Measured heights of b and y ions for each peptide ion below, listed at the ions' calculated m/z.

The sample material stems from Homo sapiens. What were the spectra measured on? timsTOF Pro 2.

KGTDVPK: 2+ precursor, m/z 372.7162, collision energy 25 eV
[244.166, 295] (y2)
[287.171, 577] (b3)
[343.234, 464] (y3)
[402.198, 633] (b4)
[458.261, 647] (y4)
[501.267, 999] (b5)
[559.309, 900] (y5)
[598.320, 295] (b6)
[616.330, 141] (y6)

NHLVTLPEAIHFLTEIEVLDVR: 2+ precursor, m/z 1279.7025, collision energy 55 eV
[274.187, 337] (y2)
[365.193, 325] (b3)
[464.262, 575] (b4)
[565.309, 787] (b5)
[678.393, 762] (b6)
[904.489, 999] (b8)
[1088.610, 262] (b10)
[1333.736, 437] (y11)

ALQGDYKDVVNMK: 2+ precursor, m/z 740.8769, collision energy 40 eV
[278.153, 541] (y2)
[313.187, 180] (b3)
[392.196, 156] (y3)
[485.235, 578] (b5)
[491.265, 686] (y4)
[590.333, 999] (y5)
[648.299, 132] (b6)
[705.360, 169] (y6)
[833.455, 349] (y7)
[891.421, 518] (b8)
[990.489, 301] (b9)
[996.518, 132] (y8)
[1089.557, 710] (b10)
[1111.545, 313] (y9)
[1168.567, 433] (y10)
[1203.600, 144] (b11)
[1296.625, 698] (y11)

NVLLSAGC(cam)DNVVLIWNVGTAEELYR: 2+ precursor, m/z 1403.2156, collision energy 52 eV
[580.309, 696] (y4)
[655.377, 428] (b7)
[938.458, 500] (y8)
[1037.526, 178] (y9)
[1143.546, 357] (b11)
[1242.615, 464] (b12)
[1337.648, 731] (y11)
[1355.699, 696] (b13)
[1450.733, 803] (y12)
[1468.783, 999] (b14)
[1563.817, 196] (y13)
[1654.862, 178] (b15)

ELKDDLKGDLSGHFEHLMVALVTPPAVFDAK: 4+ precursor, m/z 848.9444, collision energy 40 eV
[374.205, 651] (y7 2+)
[422.732, 697] (y8 2+)
[473.256, 339] (y9 2+)
[480.245, 302] (y4)
[486.256, 238] (b4)
[579.314, 440] (y5)
[601.283, 110] (b5)
[636.328, 660] (b12 2+)
[650.351, 321] (y6)
[714.367, 92] (b6)
[747.404, 559] (y7)
[842.912, 229] (b15 2+)
[844.456, 550] (y8)
[899.483, 211] (b8)
[911.442, 495] (b16 2+)
[945.504, 742] (y9)
[967.984, 183] (b17 2+)
[1014.510, 92] (b9)
[1033.504, 697] (b18 2+)
[1044.572, 101] (y10)
[1061.561, 486] (y19 2+)
[1083.038, 999] (b19 2+)
[1090.072, 211] (y20 2+)
[1118.557, 412] (b20 2+)
[1133.588, 257] (y21 2+)
[1157.656, 92] (y11)
[1175.099, 110] (b21 2+)
[1224.633, 101] (b22 2+)
[1275.157, 147] (b23 2+)
[1276.154, 367] (y24 2+)
[1327.762, 614] (y13)

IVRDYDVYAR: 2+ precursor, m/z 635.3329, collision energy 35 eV
[409.219, 363] (y3)
[484.288, 726] (b4)
[508.288, 726] (y4)
[623.315, 999] (y5)
[762.378, 666] (b6)
[1095.547, 182] (b9)

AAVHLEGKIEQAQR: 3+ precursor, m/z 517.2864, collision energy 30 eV
[303.178, 250] (y2)
[379.209, 104] (b4)
[465.262, 999] (y8 2+)
[492.293, 552] (b5)
[502.273, 354] (y4)
[529.783, 718] (y9 2+)
[586.325, 239] (y10 2+)
[621.336, 427] (b6)
[624.341, 323] (b12 2+)
[631.316, 239] (y5)
[654.855, 125] (y11 2+)
[678.357, 437] (b7)
[744.400, 687] (y6)
[872.495, 302] (y7)
[1171.643, 448] (y10)

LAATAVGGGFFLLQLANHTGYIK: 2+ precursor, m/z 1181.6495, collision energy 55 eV
[357.213, 138] (b4)
[428.250, 276] (b5)
[480.282, 368] (y4)
[527.319, 999] (b6)
[584.340, 115] (b7)
[641.362, 115] (b8)
[718.388, 276] (y6)
[832.431, 299] (y7)
[845.452, 539] (b10)
[903.468, 115] (y8)
[1016.552, 241] (y9)
[1144.611, 723] (y10)

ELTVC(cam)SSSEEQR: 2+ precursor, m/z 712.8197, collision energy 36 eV
[243.134, 71] (b2)
[303.178, 418] (y2)
[344.182, 503] (b3)
[432.220, 354] (y3)
[443.250, 78] (b4)
[561.263, 163] (y4)
[648.295, 418] (y5)
[735.327, 999] (y6)
[822.359, 85] (y7)
[982.389, 347] (y8)
[1081.458, 496] (y9)
[1182.505, 227] (y10)

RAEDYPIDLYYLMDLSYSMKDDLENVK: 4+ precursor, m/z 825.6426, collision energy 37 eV
[366.669, 377] (b6 2+)
[472.215, 899] (b4)
[480.725, 350] (b8 2+)
[489.267, 277] (y4)
[537.267, 612] (b9 2+)
[589.790, 146] (y10 2+)
[602.351, 314] (y5)
[618.798, 502] (b10 2+)
[635.278, 999] (b5)
[671.321, 178] (y11 2+)
[700.330, 52] (b11 2+)
[714.837, 110] (y12 2+)
[717.378, 52] (y6)
[771.379, 209] (y13 2+)
[828.893, 382] (y14 2+)
[845.415, 282] (b7)
[894.413, 115] (y15 2+)
[950.955, 110] (y16 2+)
[960.442, 523] (b8)
[960.500, 136] (y8)
[1032.487, 309] (y17 2+)
[1073.526, 366] (b9)
[1091.540, 303] (y9)
[1114.019, 303] (y18 2+)
[1178.572, 52] (y10)
[1236.589, 178] (b10)
[1284.616, 356] (y21 2+)
[1333.142, 251] (y22 2+)
[1341.635, 58] (y11)
[1399.653, 68] (b11)
[1428.667, 63] (y12)
[1541.752, 110] (y13)

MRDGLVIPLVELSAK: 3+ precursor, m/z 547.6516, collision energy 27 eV
[305.182, 130] (y3)
[418.266, 194] (y4)
[428.761, 486] (y8 2+)
[485.303, 125] (y9 2+)
[547.309, 116] (y5)
[547.823, 245] (b10 2+)
[573.281, 254] (b5)
[646.377, 254] (y6)
[672.350, 999] (b6)
[759.461, 51] (y7)
[785.434, 305] (b7)
[856.514, 361] (y8)
[969.598, 46] (y9)

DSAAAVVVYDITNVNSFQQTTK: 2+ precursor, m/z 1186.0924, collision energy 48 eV
[248.160, 560] (y2)
[349.208, 112] (y3)
[416.178, 319] (b5)
[477.267, 534] (y4)
[515.246, 999] (b6)
[605.325, 319] (y5)
[614.314, 525] (b7)
[713.383, 396] (b8)
[752.394, 95] (y6)
[839.426, 121] (y7)
[876.446, 491] (b9)
[953.469, 448] (y8)
[991.473, 95] (b10)
[1052.537, 86] (y9)
[1104.557, 181] (b11)
[1166.580, 267] (y10)
[1205.605, 95] (b12)
[1267.628, 86] (y11)
[1319.648, 439] (b13)
[1380.712, 95] (y12)
[1418.716, 103] (b14)
[1495.739, 207] (y13)
[1532.759, 95] (b15)
[1619.791, 327] (b16)
[1658.802, 172] (y14)

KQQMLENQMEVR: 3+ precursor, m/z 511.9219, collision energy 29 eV
[257.161, 445] (b2)
[274.187, 510] (y2)
[385.219, 630] (b3)
[403.230, 727] (y3)
[500.748, 489] (b8 2+)
[516.260, 619] (b4)
[534.270, 999] (y4)
[629.344, 478] (b5)
[662.329, 467] (y5)
[758.387, 521] (b6)
[776.372, 467] (y6)
[905.415, 271] (y7)
[1000.488, 271] (b8)

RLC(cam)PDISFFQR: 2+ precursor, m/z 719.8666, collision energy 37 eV
[430.223, 560] (b3)
[450.246, 500] (y3)
[642.303, 409] (b5)
[684.346, 999] (y5)
[755.387, 348] (b6)
[797.430, 741] (y6)
[842.419, 620] (b7)
[989.487, 908] (b8)
[1136.556, 394] (b9)
[1169.541, 515] (y9)
[1264.614, 741] (b10)